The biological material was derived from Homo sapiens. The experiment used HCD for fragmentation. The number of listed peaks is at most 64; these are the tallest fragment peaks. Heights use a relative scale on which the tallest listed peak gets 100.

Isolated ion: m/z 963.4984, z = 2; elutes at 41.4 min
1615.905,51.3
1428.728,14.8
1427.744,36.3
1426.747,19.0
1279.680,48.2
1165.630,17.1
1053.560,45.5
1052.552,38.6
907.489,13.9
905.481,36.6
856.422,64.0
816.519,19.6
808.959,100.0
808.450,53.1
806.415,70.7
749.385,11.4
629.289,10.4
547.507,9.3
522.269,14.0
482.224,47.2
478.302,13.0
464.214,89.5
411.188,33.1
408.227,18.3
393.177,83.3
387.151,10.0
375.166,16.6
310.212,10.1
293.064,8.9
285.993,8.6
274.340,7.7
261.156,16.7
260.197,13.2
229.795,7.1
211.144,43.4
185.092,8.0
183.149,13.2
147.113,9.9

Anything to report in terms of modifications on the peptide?
The answer is no.

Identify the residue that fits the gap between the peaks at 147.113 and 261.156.
Spacing 114.043 -> asparagine (N), residue mass 114.043.

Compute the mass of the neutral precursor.
From (m/z − 1.00728) × 2 we get 1924.982 Da.

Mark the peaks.
y1 (147.113); y2 (261.156); y3 (408.227); b4-H2O (411.188); b5-H2O (482.224); y4 (522.269); b6-H2O (629.289); y7 (806.415); b8-H2O (856.422); y8 (905.481); y9 (1052.552); y9 isotope (1053.560); y10 (1165.630); y11 (1279.680); y12 (1426.747)

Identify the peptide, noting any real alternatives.
EPTTAFNLFVGNLNFNK - probable, 90%

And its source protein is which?
Nucleolin (NCL, P19338), residues 302 to 318.